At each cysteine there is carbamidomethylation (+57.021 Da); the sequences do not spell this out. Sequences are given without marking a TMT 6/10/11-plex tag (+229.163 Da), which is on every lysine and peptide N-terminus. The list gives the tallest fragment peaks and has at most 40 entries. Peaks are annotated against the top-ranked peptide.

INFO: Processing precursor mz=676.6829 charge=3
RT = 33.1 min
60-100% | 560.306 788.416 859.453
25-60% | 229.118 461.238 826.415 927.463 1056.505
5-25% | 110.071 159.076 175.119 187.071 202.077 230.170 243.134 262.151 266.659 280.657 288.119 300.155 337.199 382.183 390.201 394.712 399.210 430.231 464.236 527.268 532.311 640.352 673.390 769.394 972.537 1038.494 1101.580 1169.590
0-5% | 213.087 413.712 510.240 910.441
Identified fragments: y1 (175.119), y2 (262.151), y3 (399.210), y4 (527.268), y5 (640.352), y6 (769.394), y7 (826.415), y7(2+) (413.712), y8 (927.463), y8(2+) (464.236), y9 (1056.505), y10 (1169.590), b1 (390.201), b2 (461.238), b3 (560.306), b4 (673.390), b5 (788.416), b6 (859.453), b7 (972.537), b8 (1101.580), y3-NH3 (382.183), y4-NH3 (510.240), y8-NH3 (910.441), y9-H2O (1038.494), a3 (532.311), int TG (159.076), int DA (187.071), int ID (229.118), int LE (243.134), int ETG (288.119), int IDA (300.155), immonium H (110.071), intact tag (230.170)
Assignment: CAVIDALETGEIQHSR, 99%
Error: -2.0 ppm
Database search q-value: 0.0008
Source protein: Small ribosomal subunit biogenesis GTPase RsgA (rsgA, A0A1Z3VZA3)
Residues: 276-291
Measured neutral mass: 2027.027 Da
Residues the ladder does not order: none

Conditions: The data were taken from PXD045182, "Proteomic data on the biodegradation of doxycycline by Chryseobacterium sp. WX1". The sample derives from Chryseobacterium sp. P567. Cells lysed in 8 M urea/1% SDS with sonication, BCA quantified, reduced, alkylated, digested; peptides TMT-labelled, pooled, fractionated by high-pH C18 UPLC; fractions analysed on Orbitrap Exploris 480. Conditions of this sample: strain: WX1; material: cells; time: 24 h; medium: doxycycline degradation medium. Digestion: trypsin. Mass spectrometer Orbitrap Exploris 480, fragmentation HCD.